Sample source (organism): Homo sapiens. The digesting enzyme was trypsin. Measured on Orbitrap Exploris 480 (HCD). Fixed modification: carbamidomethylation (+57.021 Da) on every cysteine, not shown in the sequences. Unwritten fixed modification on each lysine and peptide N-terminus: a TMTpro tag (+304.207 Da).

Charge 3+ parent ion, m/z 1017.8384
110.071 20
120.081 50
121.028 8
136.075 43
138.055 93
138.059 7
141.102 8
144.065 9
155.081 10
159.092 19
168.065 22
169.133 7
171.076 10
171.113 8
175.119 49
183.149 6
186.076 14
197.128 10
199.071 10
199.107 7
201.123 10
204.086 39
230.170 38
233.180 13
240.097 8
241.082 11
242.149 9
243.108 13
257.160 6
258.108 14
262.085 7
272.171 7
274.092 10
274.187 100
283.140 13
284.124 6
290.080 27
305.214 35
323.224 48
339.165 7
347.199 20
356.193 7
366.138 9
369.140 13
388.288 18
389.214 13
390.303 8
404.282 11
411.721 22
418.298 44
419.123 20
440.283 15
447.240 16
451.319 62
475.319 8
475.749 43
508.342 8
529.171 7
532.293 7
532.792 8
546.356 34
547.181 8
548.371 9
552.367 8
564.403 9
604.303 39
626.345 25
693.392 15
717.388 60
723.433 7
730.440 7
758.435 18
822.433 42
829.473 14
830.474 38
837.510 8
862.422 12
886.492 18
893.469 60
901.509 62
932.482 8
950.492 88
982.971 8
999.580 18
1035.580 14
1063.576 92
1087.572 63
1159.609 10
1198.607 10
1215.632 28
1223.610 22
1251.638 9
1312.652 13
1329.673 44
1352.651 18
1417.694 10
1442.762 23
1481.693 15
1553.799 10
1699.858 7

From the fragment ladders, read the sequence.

Precursor record: m/z 1017.8384 | charge 3+ | neutral mass 3050.493 Da.

For the y series, read from the C-terminus and start from water plus a proton (19.018):
y1 175.119: +156.101 = R
y2 274.187: +99.068 = V
y3 389.214: +115.027 = D
y5 604.303: +215.089 = tentatively N + T, or Q + S, order unknown
y6 717.388: +113.085 = L/I
y7 830.474: +113.086 = L/I
y8 901.509: +71.035 = A
y? 1087.572: +186.063 = tentatively W, or A + D, or E + G, order unknown
y? 1215.632: +128.060 = Q
y? 1329.673: +114.041 = N
y? 1442.762: +113.089 = L/I
y? 1699.858: +257.096 = tentatively C(+57.02) + P, or E + Q, order unknown
Step from the last y ion to MH+: 1351.64 = a stretch of undetermined residues

From a start of one proton (1.007), the b ions read from the N-terminal end:
b1 418.298: +417.291 = L/I with the terminal +304.21
b2 546.356: +128.058 = Q
b3 693.392: +147.036 = M(+15.99)
b4 822.433: +129.041 = E
b5 893.469: +71.036 = A
b6 950.492: +57.023 = G
b7 1063.576: +113.084 = L/I
b8 1223.610: +160.034 = C(+57.02)
b9 1352.651: +129.041 = E
b10 1481.693: +129.042 = E

Across the two ladders, b 1481.693 to the complement of y 1442.762: 128.05 = Q

From these steps alone: LQM(ox)EAGLCEEQLNQ(186.063 Da)ALL(215.089 Da)DVR. Each L may be isoleucine.

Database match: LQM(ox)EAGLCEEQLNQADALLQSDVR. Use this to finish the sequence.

- AD: calculated 186.064, observed 186.063
- QS: calculated 215.091, observed 215.089
Total: 3050.497 Da calculated, 3050.493 Da from the precursor.

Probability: 0.99
Assigned peaks: GL internal = 171.113; y1 = 175.119; EQ-H2O internal = 240.097; QL internal = 242.149; NQ internal = 243.108; y2-NH3 = 257.160; EQ internal = 258.108; CE-CO internal = 262.085; y2 = 274.187; CE internal = 290.080; intact tag = 305.214; QLN internal = 356.193; y3 = 389.214; a1 = 390.303; b1 = 418.298; CEE internal = 419.123; b2 = 546.356; CEEQ internal = 547.181; y5 = 604.303; b3 = 693.392; y6 = 717.388; b4-CH4SO = 758.435; b4 = 822.433; b5-CH4SO = 829.473; y7 = 830.474; b6-CH4SO = 886.492; b5 = 893.469; y8 = 901.509; b6-H2O = 932.482; b6 = 950.492; b7-CH4SO = 999.580; a7 = 1035.580; b7 = 1063.576; y10 = 1087.572; b8-CH4SO = 1159.609; y11-NH3 = 1198.607; y11 = 1215.632; b8 = 1223.610; y12-NH3 = 1312.652; y12 = 1329.673; b9 = 1352.651; b10-CH4SO = 1417.694; y13 = 1442.762; b10 = 1481.693; y14-NH3 = 1553.799; y15 = 1699.858